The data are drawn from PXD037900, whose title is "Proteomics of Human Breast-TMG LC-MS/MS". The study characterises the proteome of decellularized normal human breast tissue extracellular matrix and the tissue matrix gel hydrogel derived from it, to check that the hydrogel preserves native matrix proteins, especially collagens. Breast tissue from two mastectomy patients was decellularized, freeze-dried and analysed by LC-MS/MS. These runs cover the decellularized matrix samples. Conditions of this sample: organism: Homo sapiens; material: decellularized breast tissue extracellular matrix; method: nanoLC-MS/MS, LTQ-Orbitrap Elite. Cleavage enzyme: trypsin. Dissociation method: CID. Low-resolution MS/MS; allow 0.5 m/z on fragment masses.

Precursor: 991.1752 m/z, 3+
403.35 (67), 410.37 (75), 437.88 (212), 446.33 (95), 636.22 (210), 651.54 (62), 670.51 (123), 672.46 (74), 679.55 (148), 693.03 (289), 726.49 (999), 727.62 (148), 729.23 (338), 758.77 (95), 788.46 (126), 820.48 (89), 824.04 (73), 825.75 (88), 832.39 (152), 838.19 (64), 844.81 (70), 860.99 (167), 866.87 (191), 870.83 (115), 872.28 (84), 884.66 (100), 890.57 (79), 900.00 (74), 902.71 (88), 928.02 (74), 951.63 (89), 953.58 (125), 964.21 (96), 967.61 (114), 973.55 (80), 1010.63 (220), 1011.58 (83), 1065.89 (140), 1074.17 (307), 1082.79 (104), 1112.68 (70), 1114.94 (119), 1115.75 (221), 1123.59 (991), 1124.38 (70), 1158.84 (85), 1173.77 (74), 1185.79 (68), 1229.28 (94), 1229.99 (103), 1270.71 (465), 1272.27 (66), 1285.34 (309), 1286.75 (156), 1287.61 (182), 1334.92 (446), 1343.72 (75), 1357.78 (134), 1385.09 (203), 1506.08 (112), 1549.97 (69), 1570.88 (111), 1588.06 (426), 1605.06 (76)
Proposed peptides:
  DVDLFNKPEDIAVMNPYGQVPILVER - 0.99
Chemical formula: C134H211N33O41S
Monoisotopic mass: 2970.5161 Da
Precursor error: -4.1 ppm
Intensity explained: 58%
Bonds covered: 12 of 25
Precursor neutral mass: 2970.504 Da
Order taken from the database: D1-K7, P8-I11, P16-Y17, P21-L23, E25-R26
Interpreted peaks:
403.35 67 y3
410.37 75 ?
437.88 212 ?
446.33 95 ?
636.22 210 y11++
651.54 62 ?
670.51 123 ?
672.46 74 ?
679.55 148 b12++
693.03 289 y12++
726.49 999 y6
727.62 148 y6 13C
729.23 338 b13++
758.77 95 y13++
788.46 126 ?
820.48 89 ?
824.04 73 ?
825.75 88 y7
832.39 152 b7
838.19 64 ?
844.81 70 ?
860.99 167 ?
866.87 191 ?
870.83 115 ?
872.28 84 ?
884.66 100 ?
890.57 79 ?
900.00 74 ?
902.71 88 ?
928.02 74 ?
951.63 89 ?
953.58 125 y8
964.21 96 ?
967.61 114 ?
973.55 80 ?
1010.63 220 y9
1011.58 83 y9 13C
1065.89 140 ?
1074.17 307 b19++
1082.79 104 ?
1112.68 70 ?
1114.94 119 ?
1115.75 221 ?
1123.59 991 b20++
1124.38 70 ?
1158.84 85 ?
1173.77 74 ?
1185.79 68 ?
1229.28 94 ?
1229.99 103 ?
1270.71 465 y11
1272.27 66 ?
1285.34 309 b23++
1286.75 156 b11
1287.61 182 ?
1334.92 446 b24++
1343.72 75 ?
1357.78 134 b12
1385.09 203 ?
1506.08 112 ?
1549.97 69 ?
1570.88 111 ?
1588.06 426 b14
1605.06 76 ?